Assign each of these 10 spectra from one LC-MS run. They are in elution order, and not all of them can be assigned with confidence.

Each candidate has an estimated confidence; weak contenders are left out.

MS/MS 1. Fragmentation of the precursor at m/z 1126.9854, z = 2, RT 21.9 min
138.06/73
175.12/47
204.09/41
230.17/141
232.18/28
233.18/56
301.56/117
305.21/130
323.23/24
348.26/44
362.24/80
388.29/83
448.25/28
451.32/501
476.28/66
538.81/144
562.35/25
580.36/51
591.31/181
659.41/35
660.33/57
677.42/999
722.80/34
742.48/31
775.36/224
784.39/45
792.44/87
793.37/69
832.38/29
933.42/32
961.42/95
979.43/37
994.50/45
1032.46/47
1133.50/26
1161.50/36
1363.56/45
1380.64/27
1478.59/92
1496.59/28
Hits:
#1 [TMTpro]-GNDS[Phospho]DGEAESDDPEK[TMTpro] | 99%
Formula: C75[13C]14H140N19[15N]4O42P | Cleavages seen: 9 of 14 | Protein's organism: Mus musculus
Peaks accounted for:
y1	451.32
y2	580.36
y3	677.42
y4	792.44
y6	994.50
y10	1380.64
b1	362.24
b2	476.28
b3	591.31
y2-H2O	562.35
y3-H2O	659.41
b4-H3PO4	660.33
b5-H3PO4	775.36
b6-H3PO4	832.38
b7-H3PO4	961.42
b8-H3PO4	1032.46
b9-H3PO4	1161.50
b11-H3PO4	1363.56
b12-H3PO4	1478.59
intact tag	305.21

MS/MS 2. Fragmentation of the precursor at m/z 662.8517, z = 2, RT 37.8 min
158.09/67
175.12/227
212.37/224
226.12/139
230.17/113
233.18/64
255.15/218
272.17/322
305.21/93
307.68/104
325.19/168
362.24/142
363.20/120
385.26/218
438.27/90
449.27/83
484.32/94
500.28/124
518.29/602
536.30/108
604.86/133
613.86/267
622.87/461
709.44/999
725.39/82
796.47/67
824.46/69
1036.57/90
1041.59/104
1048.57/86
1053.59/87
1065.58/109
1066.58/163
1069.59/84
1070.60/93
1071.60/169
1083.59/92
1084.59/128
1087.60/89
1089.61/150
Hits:
#1 [TMTpro]-GSS[Phospho]PQVLPR | 95%
Formula: C48[13C]7H95N14[15N]2O19P | Cleavages seen: 7 of 8 | Protein's organism: Mus musculus
Peaks accounted for:
y1	175.12
y2	272.17
y3	385.26
y4	484.32
y6	709.44
b1	362.24
b2	449.27
y1-NH3	158.09
y2-NH3	255.15
b3-H3PO4	518.29
prec-H3PO4^2	613.86
int PQ	226.12
int PQV	325.19
int PQVL	438.27
intact tag	305.21

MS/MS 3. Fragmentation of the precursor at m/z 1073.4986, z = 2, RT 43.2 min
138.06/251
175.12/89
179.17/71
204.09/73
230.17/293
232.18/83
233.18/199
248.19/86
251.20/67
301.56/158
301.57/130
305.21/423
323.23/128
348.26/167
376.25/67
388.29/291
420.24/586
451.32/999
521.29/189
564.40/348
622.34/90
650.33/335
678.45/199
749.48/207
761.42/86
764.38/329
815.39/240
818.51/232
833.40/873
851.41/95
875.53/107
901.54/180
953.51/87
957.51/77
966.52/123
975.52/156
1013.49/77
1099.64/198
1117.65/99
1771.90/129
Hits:
#1 [TMTpro]-DTENS[Phospho]PTTS[Phospho]ANLK[TMTpro] | 85%
Formula: C71[13C]14H144N18[15N]4O37P2 | Cleavages seen: 8 of 12 | Protein's organism: Mus musculus
Peaks accounted for:
y1	451.32
y2	564.40
y3	678.45
y4	749.48
b1	420.24
b2	521.29
b3	650.33
b4	764.38
y5-H3PO4	818.51
y8-H3PO4	1117.65
b5-H3PO4	833.40
a3	622.34
intact tag	305.21

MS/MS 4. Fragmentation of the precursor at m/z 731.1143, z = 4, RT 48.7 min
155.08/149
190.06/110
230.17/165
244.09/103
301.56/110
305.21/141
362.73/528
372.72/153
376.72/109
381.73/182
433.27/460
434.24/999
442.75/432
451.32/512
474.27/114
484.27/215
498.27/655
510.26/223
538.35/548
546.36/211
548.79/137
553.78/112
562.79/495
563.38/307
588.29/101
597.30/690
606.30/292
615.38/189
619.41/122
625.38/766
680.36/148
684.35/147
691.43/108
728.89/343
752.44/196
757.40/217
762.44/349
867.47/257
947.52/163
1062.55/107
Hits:
#1 [TMTpro]-QLS[Phospho]HDQESVGPPSLDGQHSSK[TMTpro] | 99%
Formula: C108[13C]14H196N31[15N]4O45P | Cleavages seen: 11 of 20 | Protein's organism: Mus musculus
Peaks accounted for:
y1	451.32
y2	538.35
y3	625.38
y4	762.44
y4^2	381.73
y6	947.52
y6^2	474.27
y7	1062.55
y10^2	680.36
y11^2	728.89
y12^2	757.40
b1	433.27
b2	546.36
y4-H2O^2	372.72
b3-H3PO4	615.38
b4-H3PO4	752.44
b4-H3PO4^2	376.72
b5-H3PO4	867.47
b5-H3PO4^2	434.24
b6-H3PO4^2	498.27
b7-H3PO4^2	562.79
b8-H3PO4^2	606.30
b10-H3PO4^2	684.35
int GP	155.08
int DQ	244.09
int PPSLD	510.26
intact tag	305.21

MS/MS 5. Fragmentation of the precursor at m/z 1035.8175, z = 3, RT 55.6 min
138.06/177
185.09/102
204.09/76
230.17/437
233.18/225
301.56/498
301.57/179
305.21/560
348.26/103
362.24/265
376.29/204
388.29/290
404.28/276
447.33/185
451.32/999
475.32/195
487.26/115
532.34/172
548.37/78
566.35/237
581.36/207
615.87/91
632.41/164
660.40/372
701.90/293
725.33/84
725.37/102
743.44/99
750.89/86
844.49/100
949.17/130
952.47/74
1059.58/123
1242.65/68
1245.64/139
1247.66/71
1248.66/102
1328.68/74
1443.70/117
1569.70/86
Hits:
#1 [TMTpro]-GLGQM[Oxidation]T[Phospho]TNADTDGDS[Phospho]YK[TMTpro]DK[TMTpro] | 50%
#2 [TMTpro]-GLGQM[Oxidation]TT[Phospho]NADTDGDS[Phospho]YK[TMTpro]DK[TMTpro] | 35%
#3 [TMTpro]-GLGQM[Oxidation]TTNADT[Phospho]DGDS[Phospho]YK[TMTpro]DK[TMTpro] | 15%
Protein's organism: Mus musculus
Peaks accounted for (first sequence):
y1	451.32
y2	566.35
y4^2	581.36
y7^2	750.89
b1	362.24
b2	475.32
b3	532.34
b4	660.40
y5-H3PO4^2	615.87
y7-H3PO4^2	701.90
b5-CH4SO	743.44
a2	447.33
a4	632.41
intact tag	305.21

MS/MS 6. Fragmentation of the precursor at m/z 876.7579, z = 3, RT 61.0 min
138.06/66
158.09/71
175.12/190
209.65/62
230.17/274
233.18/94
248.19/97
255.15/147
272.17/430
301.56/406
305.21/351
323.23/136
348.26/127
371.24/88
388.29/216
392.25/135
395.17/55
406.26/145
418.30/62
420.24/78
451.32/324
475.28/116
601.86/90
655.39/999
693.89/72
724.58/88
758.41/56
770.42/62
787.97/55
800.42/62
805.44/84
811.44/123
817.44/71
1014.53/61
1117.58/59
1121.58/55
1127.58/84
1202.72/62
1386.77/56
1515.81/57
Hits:
#1 [TMTpro]-TS[Phospho]QNTVES[Phospho]DK[TMTpro]DGNLVPR | 85%
#2 [TMTpro]-TSQNT[Phospho]VES[Phospho]DK[TMTpro]DGNLVPR | 15%
Formula: C91[13C]14H178N26[15N]4O43P2 | Cleavages seen: 7 of 16
Peaks accounted for (first sequence):
y1	175.12
y2	272.17
y3	371.24
y6	655.39
y7	770.42
y8	1202.72
y8^2	601.86
b1	406.26
y1-NH3	158.09
y2-NH3	255.15
y10-H3PO4	1386.77
y10-H3PO4^2	693.89
y11-H3PO4	1515.81
y11-H3PO4^2	758.41
b2-H3PO4	475.28
intact tag	305.21

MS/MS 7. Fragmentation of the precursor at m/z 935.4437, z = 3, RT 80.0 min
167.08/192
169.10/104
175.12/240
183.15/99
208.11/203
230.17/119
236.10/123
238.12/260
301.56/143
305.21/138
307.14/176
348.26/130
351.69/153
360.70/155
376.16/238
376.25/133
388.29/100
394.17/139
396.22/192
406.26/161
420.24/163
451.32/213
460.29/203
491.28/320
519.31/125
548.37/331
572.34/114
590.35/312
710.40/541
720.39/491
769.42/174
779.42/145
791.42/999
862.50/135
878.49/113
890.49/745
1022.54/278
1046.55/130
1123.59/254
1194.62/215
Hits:
#1 [TMTpro]-ADTQAVSS[Phospho]PASLATGSVS[Phospho]PSTHLR | 80%
#2 [TMTpro]-ADTQAVS[Phospho]SPASLATGSVS[Phospho]PSTHLR | 10%
#3 [TMTpro]-ADTQAVSSPAS[Phospho]LATGSVS[Phospho]PSTHLR | 5%
Protein's organism: Mus musculus
Peaks accounted for (first sequence):
y1	175.12
y6	710.40
b1	376.25
b2	491.28
b4	720.39
b5	791.42
b6	890.49
y7-H3PO4	779.42
y8-H3PO4	878.49
y10-H3PO4	1022.54
y11-H3PO4	1123.59
y12-H3PO4	1194.62
b8-H3PO4	1046.55
a1	348.26
a6	862.50
int PA	169.10
intact tag	305.21

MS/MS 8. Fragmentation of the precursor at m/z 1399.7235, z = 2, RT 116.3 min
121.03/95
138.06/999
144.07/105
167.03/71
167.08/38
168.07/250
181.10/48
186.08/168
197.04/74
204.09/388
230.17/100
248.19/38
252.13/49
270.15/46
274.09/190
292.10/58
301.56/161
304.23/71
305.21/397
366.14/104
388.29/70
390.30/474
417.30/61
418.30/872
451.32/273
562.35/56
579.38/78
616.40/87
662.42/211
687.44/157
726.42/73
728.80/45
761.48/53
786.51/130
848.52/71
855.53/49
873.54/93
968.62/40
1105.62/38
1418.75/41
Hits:
#1 [TMTpro]-LPTAVSLYS[Phospho]PTDEQSVM[Oxidation]QK[TMTpro] | 55%
#2 [TMTpro]-LPTAVSLYSPTDEQS[Phospho]VM[Oxidation]QK[TMTpro] | 20%
#3 [TMTpro]-LPTAVSLYSPT[Phospho]DEQSVM[Oxidation]QK[TMTpro] | 5%
Peaks accounted for (first sequence):
y1	451.32
y2	579.38
y3	726.42
b1	418.30
b3	616.40
b4	687.44
b5	786.51
b6	873.54
y2-NH3	562.35
y3-CH4SO	662.42
y4-CH4SO	761.48
y5-CH4SO	848.52
y7-CH4SO	1105.62
y10-CH4SO	1418.75
b6-H2O	855.53
b7-H2O	968.62
a1	390.30
int PTA-H2O	252.13
int PTA	270.15
intact tag	305.21

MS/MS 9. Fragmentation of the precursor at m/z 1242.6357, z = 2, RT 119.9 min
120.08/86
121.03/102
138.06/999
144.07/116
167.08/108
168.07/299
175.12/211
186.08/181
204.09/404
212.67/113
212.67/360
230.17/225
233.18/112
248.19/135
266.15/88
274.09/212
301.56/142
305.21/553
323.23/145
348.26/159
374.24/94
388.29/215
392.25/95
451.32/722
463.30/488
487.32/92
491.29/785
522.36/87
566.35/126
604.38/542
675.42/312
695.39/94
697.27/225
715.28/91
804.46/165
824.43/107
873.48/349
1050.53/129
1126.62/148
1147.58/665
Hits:
#1 [TMTpro]-WLAES[Phospho]PVGLPPEEEDK[TMTpro] | 99%
Formula: C97[13C]14H173N20[15N]4O37P | Cleavages seen: 10 of 15 | Protein's organism: Mus musculus
Peaks accounted for:
y1	451.32
y2	566.35
y3	695.39
y4	824.43
y6	1050.53
y7	1147.58
b1	491.29
b2	604.38
b3	675.42
b4	804.46
b5-H3PO4	873.48
b8-H3PO4	1126.62
a1	463.30
int PPEEED	697.27
intact tag	305.21

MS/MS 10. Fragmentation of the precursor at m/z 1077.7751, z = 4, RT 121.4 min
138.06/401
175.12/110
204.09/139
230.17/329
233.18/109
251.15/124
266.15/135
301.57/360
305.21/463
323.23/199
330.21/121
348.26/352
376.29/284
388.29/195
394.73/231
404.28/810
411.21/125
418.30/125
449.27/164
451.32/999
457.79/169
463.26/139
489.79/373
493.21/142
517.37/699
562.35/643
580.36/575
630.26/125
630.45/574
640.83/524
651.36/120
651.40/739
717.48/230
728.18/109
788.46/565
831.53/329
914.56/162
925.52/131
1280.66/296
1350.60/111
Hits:
#1 [TMTpro]-VILSNM[Oxidation]VS[Phospho]ISSEPFGHLVDDGDISDPEEHHAEK[TMTpro] | 50%
#2 [TMTpro]-VILSNM[Oxidation]VSISS[Phospho]EPFGHLVDDGDISDPEEHHAEK[TMTpro] | 15%
#3 [TMTpro]-VILSNM[Oxidation]VSIS[Phospho]SEPFGHLVDDGDISDPEEHHAEK[TMTpro] | 15%
#4 [TMTpro]-VILSNM[Oxidation]VSISSEPFGHLVDDGDIS[Phospho]DPEEHHAEK[TMTpro] | 10%
Protein's organism: Mus musculus
Peaks accounted for (first sequence):
y1	451.32
y2	580.36
y3	651.40
y4	788.46
y4^2	394.73
y5	925.52
y5^2	463.26
y8	1280.66
y8^2	640.83
b1	404.28
b2	517.37
b3	630.45
b4	717.48
b5	831.53
y2-H2O	562.35
b6-CH4SO	914.56
a1	376.29
int HL	251.15
int PEEH	493.21
int PEEHH	630.26
int PFGHLV	651.36
intact tag	305.21

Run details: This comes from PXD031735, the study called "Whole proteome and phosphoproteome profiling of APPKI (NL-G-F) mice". The sample material stems from Mus musculus. Conditions of this sample: material: brain. Enzyme used for proteolysis: trypsin. The spectra come from Q Exactive HF, and fragmentation was by HCD.